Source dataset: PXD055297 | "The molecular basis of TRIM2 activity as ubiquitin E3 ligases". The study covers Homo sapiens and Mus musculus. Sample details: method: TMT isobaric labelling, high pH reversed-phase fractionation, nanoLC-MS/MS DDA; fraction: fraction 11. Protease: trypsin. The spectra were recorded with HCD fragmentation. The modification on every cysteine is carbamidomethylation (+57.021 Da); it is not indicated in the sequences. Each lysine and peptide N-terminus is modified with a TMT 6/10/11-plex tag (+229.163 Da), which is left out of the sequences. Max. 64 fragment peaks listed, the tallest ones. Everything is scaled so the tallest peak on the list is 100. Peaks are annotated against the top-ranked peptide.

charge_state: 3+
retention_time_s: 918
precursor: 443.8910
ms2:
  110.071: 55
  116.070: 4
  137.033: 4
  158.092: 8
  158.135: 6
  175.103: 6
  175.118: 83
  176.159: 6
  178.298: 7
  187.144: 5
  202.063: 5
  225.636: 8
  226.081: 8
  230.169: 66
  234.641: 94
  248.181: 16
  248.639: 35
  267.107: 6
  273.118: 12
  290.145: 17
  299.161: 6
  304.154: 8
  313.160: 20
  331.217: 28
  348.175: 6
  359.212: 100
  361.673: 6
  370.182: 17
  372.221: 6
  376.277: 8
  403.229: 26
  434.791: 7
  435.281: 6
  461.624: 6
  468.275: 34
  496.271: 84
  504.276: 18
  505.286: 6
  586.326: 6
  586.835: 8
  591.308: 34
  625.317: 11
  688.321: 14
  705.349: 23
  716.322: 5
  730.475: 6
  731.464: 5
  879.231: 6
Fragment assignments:
110.071,immonium H
158.092,y1-NH3
175.118,y1
230.169,tag ion
248.639,b2^2
267.107,internal HE
273.118,y2-NH3
290.145,y2
304.154,b3-H2O^2
313.160,b3^2
331.217,a1
359.212,b1
370.182,b4^2
403.229,y3
468.275,a2
496.271,b2
504.276,y4
591.308,y5
625.317,b3
688.321,y6-NH3
705.349,y6
Interpretation: EHENSTLDR
Certainty: 0.99
Also possible: -
Modifications: only the fixed ones
Calculated mass: 1328.6523 Da
Mass error: -0.9 ppm
Share of listed intensity explained: 73%
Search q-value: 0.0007
Measured neutral mass: 1328.651 Da